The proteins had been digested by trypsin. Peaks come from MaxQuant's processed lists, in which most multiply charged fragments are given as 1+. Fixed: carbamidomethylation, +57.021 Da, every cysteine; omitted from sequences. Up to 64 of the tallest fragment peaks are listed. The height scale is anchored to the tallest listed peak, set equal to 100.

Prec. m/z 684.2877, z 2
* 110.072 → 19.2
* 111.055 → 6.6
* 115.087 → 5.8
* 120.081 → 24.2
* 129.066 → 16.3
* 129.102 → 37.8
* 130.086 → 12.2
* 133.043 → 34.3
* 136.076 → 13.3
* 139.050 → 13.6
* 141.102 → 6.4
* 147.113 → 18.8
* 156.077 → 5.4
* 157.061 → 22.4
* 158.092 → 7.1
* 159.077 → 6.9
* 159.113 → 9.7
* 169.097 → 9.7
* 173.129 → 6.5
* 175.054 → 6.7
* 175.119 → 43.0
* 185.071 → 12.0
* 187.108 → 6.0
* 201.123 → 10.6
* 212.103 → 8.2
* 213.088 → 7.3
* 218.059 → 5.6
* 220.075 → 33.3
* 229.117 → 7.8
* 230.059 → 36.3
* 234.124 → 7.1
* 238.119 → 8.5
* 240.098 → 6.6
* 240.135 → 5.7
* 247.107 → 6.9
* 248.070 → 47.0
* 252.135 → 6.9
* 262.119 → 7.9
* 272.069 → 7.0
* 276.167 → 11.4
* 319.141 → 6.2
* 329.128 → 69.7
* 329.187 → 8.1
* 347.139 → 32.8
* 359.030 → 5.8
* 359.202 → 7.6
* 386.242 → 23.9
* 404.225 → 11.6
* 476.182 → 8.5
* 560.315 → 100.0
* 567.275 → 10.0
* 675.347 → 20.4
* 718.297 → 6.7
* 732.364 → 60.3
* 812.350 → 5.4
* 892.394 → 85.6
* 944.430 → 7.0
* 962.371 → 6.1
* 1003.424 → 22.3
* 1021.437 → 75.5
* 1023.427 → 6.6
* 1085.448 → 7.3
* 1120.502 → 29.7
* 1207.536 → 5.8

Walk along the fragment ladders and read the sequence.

The precursor appears at m/z 684.2877 with charge 2+; its neutral mass is 1366.561 Da.

y series, C-terminal end first, starting from the mass of water plus a proton (19.018):
y1 175.119: +156.101 = R
y2 276.167: +101.048 = T
y3 404.225: +128.058 = Q
y(n) 560.315: +156.090 = a gap consistent with R, or G + V
y(n) 675.347: +115.032 = D
y(n) 732.364: +57.017 = G
y(n) 892.394: +160.030 = C(+57.02)
y(n) 1021.437: +129.043 = E
y(n) 1120.502: +99.065 = V
y(n) 1207.536: +87.034 = S
Remainder from the last y ion to MH+: 160.03 = C(+57.02)

b series, N-terminal residue first, counted from a proton (1.007):
b2 248.070: +247.063 = a gap consistent with C(+57.02) + S
b3 347.139: +99.069 = V
b4 476.182: +129.043 = E

Partial sequence: CSVECGD{156.090}QTR.

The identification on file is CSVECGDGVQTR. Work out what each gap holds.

GV weighs 156.090, for the gap of 156.090.
The peptide's calculated mass is 1366.561 Da.

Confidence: confident, 99%
Peak assignments:
175.119	y(1)+
276.167	y(2)+
404.225	y(3)+
560.315	y(5)+
675.347	y(6)+
732.364	y(7)+
892.394	y(8)+
1021.437	y(9)+
1120.502	y(10)+
1207.536	y(11)+
248.070	b(2)+
347.139	b(3)+
476.182	b(4)+
158.092	y(1)-NH3+
1003.424	y(9)-H2O+
230.059	b(2)-H2O+
329.128	b(3)-H2O+
133.043	a(1)+
220.075	a(2)+
319.141	a(3)+
159.113	int SV-CO
169.097	int SV-H2O
187.108	int SV
201.123	int VE-CO
218.059	int CG
229.117	int VE